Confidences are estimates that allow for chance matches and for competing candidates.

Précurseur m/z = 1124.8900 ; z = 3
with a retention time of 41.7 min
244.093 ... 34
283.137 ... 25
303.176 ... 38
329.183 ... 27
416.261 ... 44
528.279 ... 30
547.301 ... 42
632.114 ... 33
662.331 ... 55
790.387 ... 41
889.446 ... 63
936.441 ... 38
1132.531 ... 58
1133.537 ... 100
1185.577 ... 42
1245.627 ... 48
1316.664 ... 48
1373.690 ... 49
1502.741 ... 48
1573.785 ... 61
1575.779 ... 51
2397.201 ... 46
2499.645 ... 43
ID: unidentified

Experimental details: Sample details: organism: Mus musculus; material: feces. Proteolysis: trypsin. Instrument for these spectra: Q Exactive.